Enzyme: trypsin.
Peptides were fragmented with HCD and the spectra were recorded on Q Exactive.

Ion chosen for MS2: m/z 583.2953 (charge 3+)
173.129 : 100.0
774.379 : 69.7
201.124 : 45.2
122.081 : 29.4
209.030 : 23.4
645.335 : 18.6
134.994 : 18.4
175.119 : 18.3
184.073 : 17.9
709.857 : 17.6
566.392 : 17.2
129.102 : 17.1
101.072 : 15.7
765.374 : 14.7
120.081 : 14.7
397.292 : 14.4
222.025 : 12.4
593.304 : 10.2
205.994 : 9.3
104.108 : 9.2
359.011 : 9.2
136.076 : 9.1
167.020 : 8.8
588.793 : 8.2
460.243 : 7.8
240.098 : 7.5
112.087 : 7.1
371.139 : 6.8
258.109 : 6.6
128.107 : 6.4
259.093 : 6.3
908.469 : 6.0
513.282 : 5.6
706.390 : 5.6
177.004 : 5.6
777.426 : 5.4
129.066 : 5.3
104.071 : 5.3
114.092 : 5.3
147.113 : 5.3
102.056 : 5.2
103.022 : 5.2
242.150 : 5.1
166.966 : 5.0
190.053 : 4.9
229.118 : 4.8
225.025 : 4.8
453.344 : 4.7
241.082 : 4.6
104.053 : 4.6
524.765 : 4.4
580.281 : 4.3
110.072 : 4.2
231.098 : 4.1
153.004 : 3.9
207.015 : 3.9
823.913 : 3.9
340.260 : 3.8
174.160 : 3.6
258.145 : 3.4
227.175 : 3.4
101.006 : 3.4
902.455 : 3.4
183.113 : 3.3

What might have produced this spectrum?
TVEELQEQMESLRR (very strong)

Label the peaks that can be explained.
y1 +R 175.119, y7++ 460.243, y8++ +E 524.765, y9++ +Q 588.793, y10++ +L 645.335, y11++ +E 709.857, y12++ +E 774.379, y13++ +V 823.913, b2 +TV 201.124, y7-NH3 902.455, y9-NH3++ 580.281, y12-H2O++ 765.374, b2-H2O 183.113, a2 173.129, internal VE 229.118, internal EE-CO 231.098, internal QE-H2O 240.098, internal EE-H2O 241.082, internal LQ 242.150, internal QE 258.109, internal EE 259.093, imm Q 101.072, imm E 102.056, imm M 104.053, imm R-NH3 112.087

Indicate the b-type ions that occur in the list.
b2.

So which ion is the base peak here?
Ion: a2. m/z: 173.129. Corresponds to the first 2 residues (TV), charge 1+, minus CO.

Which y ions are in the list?
y1, y7, y8, y9, y10, y11, y12 and y13.